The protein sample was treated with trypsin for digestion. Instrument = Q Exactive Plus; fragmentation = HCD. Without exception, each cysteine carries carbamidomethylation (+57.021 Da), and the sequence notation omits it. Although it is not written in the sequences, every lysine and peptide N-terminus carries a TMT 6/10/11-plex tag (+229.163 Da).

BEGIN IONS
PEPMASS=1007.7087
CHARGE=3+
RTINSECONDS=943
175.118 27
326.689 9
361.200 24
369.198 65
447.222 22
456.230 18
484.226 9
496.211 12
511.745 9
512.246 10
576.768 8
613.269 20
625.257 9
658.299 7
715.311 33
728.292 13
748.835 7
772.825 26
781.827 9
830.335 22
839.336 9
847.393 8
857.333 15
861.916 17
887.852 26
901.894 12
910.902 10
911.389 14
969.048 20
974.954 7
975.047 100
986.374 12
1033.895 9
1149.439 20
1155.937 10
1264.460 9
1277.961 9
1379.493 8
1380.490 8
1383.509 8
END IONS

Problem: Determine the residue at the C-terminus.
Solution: The residue is arginine (R).

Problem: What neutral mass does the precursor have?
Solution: The neutral mass is 3020.104 Da, from (m/z − 1.00728) × 3.

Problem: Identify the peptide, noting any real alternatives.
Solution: ERHS[Phospho]GDEEYDDDDYEEDEDGHR
Confidence: very high, 99%

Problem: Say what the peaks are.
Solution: y1 175.118; y3 369.198; y4 484.226; y5 613.269; y6 728.292; y7 857.333; y8 986.374; y9 1149.439; y10 1264.460; y11 1379.493; b3^2 326.689; b6^2 496.211; b8^2 625.257; y7-18 839.336; b4-98^2 361.200; b6-98^2 447.222; b7-98^2 511.745; b10-98^2 715.311; b11-98^2 772.825; b12-98^2 830.335; b13-98^2 887.852; b15-98^2 1033.895; b17-98^2 1155.937; b19-98^2 1277.961; precursor-98^3 975.047; b7-98^2 iso1 512.246; y11 iso1 1380.490

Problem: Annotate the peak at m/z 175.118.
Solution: That peak, m/z 175.118, is y1: the last residue (R), charge 1+.